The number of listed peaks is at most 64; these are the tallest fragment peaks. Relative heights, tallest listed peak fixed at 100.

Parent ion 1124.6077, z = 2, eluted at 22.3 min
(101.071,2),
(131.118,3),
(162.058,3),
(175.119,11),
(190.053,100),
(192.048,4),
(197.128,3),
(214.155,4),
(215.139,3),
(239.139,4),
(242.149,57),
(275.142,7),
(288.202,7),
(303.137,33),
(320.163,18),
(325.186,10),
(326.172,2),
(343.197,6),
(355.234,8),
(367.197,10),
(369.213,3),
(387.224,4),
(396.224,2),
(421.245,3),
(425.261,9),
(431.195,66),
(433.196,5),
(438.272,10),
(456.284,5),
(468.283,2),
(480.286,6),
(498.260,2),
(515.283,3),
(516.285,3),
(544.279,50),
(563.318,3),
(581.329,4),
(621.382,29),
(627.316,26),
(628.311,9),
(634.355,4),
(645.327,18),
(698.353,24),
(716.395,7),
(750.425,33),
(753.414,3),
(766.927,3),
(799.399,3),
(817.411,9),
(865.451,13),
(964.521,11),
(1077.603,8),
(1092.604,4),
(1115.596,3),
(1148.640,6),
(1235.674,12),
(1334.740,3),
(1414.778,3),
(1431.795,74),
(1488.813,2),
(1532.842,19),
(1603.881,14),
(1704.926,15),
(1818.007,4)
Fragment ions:
* 175.12 = y1+ +R
* 288.20 = y2+ +I
* 425.26 = y3+ +H
* 621.38 = y5+ +PV
* 750.43 = y6+ +E
* 865.45 = y7+ +D
* 964.52 = y8+ +V
* 1077.60 = y9+ +L
* 1148.64 = y10+ +A
* 1235.67 = y11+ +S
* 1334.74 = y12+ +V
* 1431.80 = y13+ +P
* 716.40 = y13++
* 1532.84 = y14+ +T
* 766.93 = y14++
* 1603.88 = y15+ +A
* 1704.93 = y16+ +T
* 1818.01 = y17+ +L
* 190.05 = b1+ +(ac)-M(ox)
* 303.14 = b2+ +I
* 431.20 = b3+ +Q
* 544.28 = b4+ +L
* 645.33 = b5+ +T
* 817.41 = b7+ +AT
* 1414.78 = y13-NH3+
* 239.14 = b2-CH4SO+
* 367.20 = b3-CH4SO+
* 581.33 = b5-CH4SO+
* 627.32 = b5-H2O+
* 698.35 = b6-H2O+
* 753.41 = b7-CH4SO+
* 799.40 = b7-H2O+
* 162.06 = a1+
* 275.14 = a2+
* 516.29 = a4+
* 1092.60 = p-CH4SO++
* 1115.60 = p-H2O++
* 197.13 = internal-PV
* 214.16 = internal-IQ-CO
* 215.14 = internal-LT
* 242.15 = internal-IQ
* 325.19 = internal-QLT-H2O
* 326.17 = internal-EPV
* 343.20 = internal-QLT
* 355.23 = internal-IQL
* 369.21 = internal-ATPV
* 387.22 = internal-LTAT
* 456.28 = internal-IQLT
* 468.28 = internal-PVSAL
* 101.07 = imm. Q
Peptide matches:
- (ac)-M(ox)IQLTATPVSALVDEPVHIR (99%)
PTMs: acetylation on the N-terminus and oxidation on M1 | Formula: C99H166N26O31S | Monoisotopic mass: 2247.1933 Da | Matched intensity: 91% | Bonds covered: 18 of 19 | Protein match: Bile acid-CoA:amino acid N-acyltransferase (BAAT, Q14032) | Protein positions: 1-20 | Protein's organism: Homo sapiens | Neutral mass: 2247.201 Da | Residues whose order the peaks leave open: P16-V17

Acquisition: In terms of species, the sample is from Homo sapiens. Targeted quantitative mass spectrometry of ERK phospho-forms (unphosphorylated, mono- and doubly phosphorylated peptides) on a Q Exactive. Enzymatic digestion was performed using trypsin. Fragmentation | HCD.